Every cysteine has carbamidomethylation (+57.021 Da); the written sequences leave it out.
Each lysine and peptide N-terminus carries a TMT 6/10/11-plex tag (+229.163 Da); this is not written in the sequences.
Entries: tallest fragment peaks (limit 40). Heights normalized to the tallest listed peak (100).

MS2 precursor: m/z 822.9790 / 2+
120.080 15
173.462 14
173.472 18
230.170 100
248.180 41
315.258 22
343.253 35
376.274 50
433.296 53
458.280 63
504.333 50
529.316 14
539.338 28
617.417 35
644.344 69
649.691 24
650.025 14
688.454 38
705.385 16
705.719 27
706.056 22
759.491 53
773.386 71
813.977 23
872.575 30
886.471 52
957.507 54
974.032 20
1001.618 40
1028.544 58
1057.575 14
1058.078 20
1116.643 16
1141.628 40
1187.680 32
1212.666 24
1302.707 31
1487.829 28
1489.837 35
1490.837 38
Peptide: IDADEIAALAGK (0.99)
PTMs: only the fixed ones; Elemental formula: C67[13C]8H127N15[15N]2O23; Theoretical neutral mass: 1643.9500 Da; Precursor mass error: -4.0 ppm; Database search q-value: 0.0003; Protein: Putative ribosome associated protein (CTHT_0006310, G0RYD6); Residues: 398-409; Protein's organism: Chaetomium thermophilum; Observed mass: 1643.943 Da
Ion assignments: 376.274 -> y1, 433.296 -> y2, 504.333 -> y3, 617.417 -> y4, 688.454 -> y5, 759.491 -> y6, 872.575 -> y7, 1001.618 -> y8, 1116.643 -> y9, 1187.680 -> y10, 1302.707 -> y11, 343.253 -> b1, 458.280 -> b2, 529.316 -> b3, 644.344 -> b4, 773.386 -> b5, 886.471 -> b6, 957.507 -> b7, 1028.544 -> b8, 1141.628 -> b9, 1212.666 -> b10, 315.258 -> a1, 813.977 -> prec-H2O^2, 230.170 -> whole tag

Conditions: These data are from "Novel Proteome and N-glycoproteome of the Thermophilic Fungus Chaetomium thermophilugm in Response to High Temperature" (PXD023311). The sample comes from Thermochaetoides thermophila. The sample: strain: CGMCC 3.17990; material: mycelium; medium: CCM medium; time: 3 days growth; temperature: 30, 50 and 55 °C mixed in one TMT set; fraction: 18. The peptides result from digestion with trypsin. These are HCD spectra acquired on Q Exactive Plus.